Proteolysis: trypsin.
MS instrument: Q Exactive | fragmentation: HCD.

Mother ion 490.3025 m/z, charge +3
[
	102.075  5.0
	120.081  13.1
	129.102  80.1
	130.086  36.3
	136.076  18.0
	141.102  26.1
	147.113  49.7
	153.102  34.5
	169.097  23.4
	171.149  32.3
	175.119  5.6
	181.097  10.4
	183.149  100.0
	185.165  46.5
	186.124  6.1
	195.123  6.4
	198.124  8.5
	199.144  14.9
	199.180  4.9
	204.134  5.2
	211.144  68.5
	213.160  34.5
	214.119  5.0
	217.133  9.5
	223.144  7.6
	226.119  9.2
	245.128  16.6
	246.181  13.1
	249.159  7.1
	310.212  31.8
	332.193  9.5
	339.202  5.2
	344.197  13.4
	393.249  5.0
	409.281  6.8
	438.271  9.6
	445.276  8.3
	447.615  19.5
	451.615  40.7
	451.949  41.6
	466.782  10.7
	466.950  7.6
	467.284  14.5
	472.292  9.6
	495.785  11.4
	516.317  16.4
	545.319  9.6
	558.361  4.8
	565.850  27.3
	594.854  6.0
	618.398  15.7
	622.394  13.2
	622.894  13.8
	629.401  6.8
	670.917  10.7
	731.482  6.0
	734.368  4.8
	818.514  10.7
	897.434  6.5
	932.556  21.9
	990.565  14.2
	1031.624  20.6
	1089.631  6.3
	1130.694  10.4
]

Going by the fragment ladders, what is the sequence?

With m/z 490.3025 and charge 3+, the precursor has a neutral mass of 1467.886 Da.

y ladder as read from the C-terminus, with water plus a proton (19.018) as the base:
y1 147.113: +128.095 = K
y2 246.181: +99.068 = V
y3 393.249: +147.068 = F
y5 618.398: +225.149 = a gap consistent with K + P
y6 731.482: +113.084 = L/I
y7 818.514: +87.032 = S
y8 932.556: +114.042 = N
y9 1031.624: +99.068 = V
y10 1130.694: +99.070 = V
Step from the final y ion to the whole peptide (MH+): 338.20 = a gap that this step does not resolve

Series: b; read from: N-terminus; start: a proton (1.007):
b2 226.119: +225.112 = a gap consistent with P + Q
b3 339.202: +113.083 = L/I
b4 438.271: +99.069 = V

From these steps alone: <225.112>LVVNSL<225.149>FVK. I and L are not distinguished.

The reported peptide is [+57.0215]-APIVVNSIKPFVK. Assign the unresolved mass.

- [+57.0215]-AP: calculated 225.111, observed 225.112
- KP: calculated 225.148, observed 225.149
Calculated mass 1467.881 Da; observed 1467.886 Da.

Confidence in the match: 0.85
Explained peaks:
ion	m/z
y1	147.113
y2	246.181
y3	393.249
y5	618.398
y6	731.482
y7	818.514
y8	932.556
y8++	466.782
y9	1031.624
y9++	516.317
y10	1130.694
y10++	565.850
y11++	622.394
y12++	670.917
y12+++	447.615
b2	226.119
b3	339.202
b4	438.271
y1-H2O	129.102
y1-NH3	130.086
y4-H2O	472.292
a2	198.124
internal PIV	310.212
internal PFV	344.197
internal PIVV	409.281
imm(F)	120.081
y11++ isotope	622.894